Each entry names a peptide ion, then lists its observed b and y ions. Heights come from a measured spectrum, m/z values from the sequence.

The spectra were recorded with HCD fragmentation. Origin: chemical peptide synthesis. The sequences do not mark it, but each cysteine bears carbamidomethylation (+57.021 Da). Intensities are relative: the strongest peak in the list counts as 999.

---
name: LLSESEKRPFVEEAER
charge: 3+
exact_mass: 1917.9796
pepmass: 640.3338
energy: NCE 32
moz: [175.119,227.175,314.207,375.199,504.241,566.791,630.838,633.284,695.360,732.352,738.876,803.397,846.913,903.455,976.473]
int: [80,130,20,40,30,30,120,20,50,10,210,120,999,150,50]
assignment: ["y1","b2","b3","y3","y4","y9^2+","y10^2+","y5","y11^2+","y6","y12^2+","y13^2+","y14^2+","y15^2+","y8"]

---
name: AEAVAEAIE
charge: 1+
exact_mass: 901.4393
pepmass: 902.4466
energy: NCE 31
moz: [148.060,201.087,261.145,272.124,332.182,371.193,442.230,571.272,642.309]
int: [30,410,110,999,20,460,290,290,270]
assignment: ["y1","b2","y2","b3","y3","b4","b5","b6","b7"]

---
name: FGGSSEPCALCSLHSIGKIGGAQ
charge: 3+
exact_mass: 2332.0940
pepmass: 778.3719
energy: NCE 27
moz: [147.076,205.097,262.119,349.151,436.183,484.270,565.225,584.328,630.357,664.343,720.885,743.441,756.404,830.473,884.945,949.467,967.532,992.983,1036.499,1065.009,1093.520,1094.020,1327.679,1440.763]
int: [270,80,60,70,20,40,80,20,60,40,50,20,50,50,999,100,40,130,50,40,110,70,20,20]
assignment: ["y1","b2","b3","b4","b5","y10^2+","b6","y12^2+","y7","y13^2+","y14^2+","y8","y15^2+","y9","y17^2+","y18^2+","y10","y19^2+","y20^2+","y21^2+","y22^2+","b22^2+","y13","y14"]

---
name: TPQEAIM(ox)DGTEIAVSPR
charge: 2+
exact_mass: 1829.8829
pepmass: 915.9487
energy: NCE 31
moz: [175.119,199.108,272.172,327.166,359.204,456.209,458.272,527.246,529.309,640.330,642.393,688.348,752.869,771.436,787.365,816.898,865.425,872.484,902.392,929.505,1044.532,1189.504,1191.567,1302.588,1304.651,1375.689,1472.694,1504.731,1632.790]
int: [160,220,350,240,979,629,250,759,639,290,280,60,30,190,40,30,260,150,80,999,769,50,769,30,410,390,30,230,100]
assignment: ["y1","b2","y2","b3","y3","b4","y4","b5","y5","b6","y6","y13^2+","y14^2+","y7","b7","y15^2+","y16^2+","y8","b8","y9","y10","b11","y11","b12","y12","y13","b14","y14","y15"]

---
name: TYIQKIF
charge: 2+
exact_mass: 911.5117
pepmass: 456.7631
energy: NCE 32
moz: [166.086,265.118,279.170,324.708,378.202,407.265,506.261,535.324,648.408,747.440,811.471]
int: [539,999,160,60,140,829,50,360,340,100,70]
assignment: ["y1","b2","y2","y5^2+","b3","y3","b4","y4","y5","b6","y6"]